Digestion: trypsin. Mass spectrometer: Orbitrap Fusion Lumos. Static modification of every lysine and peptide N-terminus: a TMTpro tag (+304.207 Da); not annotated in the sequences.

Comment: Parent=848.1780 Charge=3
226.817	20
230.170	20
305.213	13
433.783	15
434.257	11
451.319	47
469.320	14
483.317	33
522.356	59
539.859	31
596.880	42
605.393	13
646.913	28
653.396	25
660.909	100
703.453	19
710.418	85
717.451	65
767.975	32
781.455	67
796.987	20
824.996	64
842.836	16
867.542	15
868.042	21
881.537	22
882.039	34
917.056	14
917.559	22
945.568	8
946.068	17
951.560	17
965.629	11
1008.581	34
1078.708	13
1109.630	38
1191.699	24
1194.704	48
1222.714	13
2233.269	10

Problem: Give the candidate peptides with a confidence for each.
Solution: EKVINQLTGGLAGMAK
Certainty: secure
Not ruled out: nothing close

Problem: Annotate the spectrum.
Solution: 451.319 y1+, 522.356 y2+, 653.396 y3+, 710.418 y4+, 781.455 y5+, 951.560 y7+, 1008.581 y8+, 1109.630 y9+, 1222.714 y10+, 434.257 b1+, 433.783 b2++, 965.629 b3+, 483.317 b3++, 1078.708 b4+, 539.859 b4++, 596.880 b5++, 660.909 b6++, 717.451 b7++, 767.975 b8++, 824.996 b10++, 881.537 b11++, 917.056 b12++, 945.568 b13++, 305.213 tag ion, 882.039 b11++ 13C, 917.559 b12++ 13C, 946.068 b13++ 13C

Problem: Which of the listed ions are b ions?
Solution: b1, b2, b3, b4, b5, b6, b7, b8, b10, b11, b12 and b13.

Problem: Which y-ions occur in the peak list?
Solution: y1, y2, y3, y4, y5, y7, y8, y9 and y10.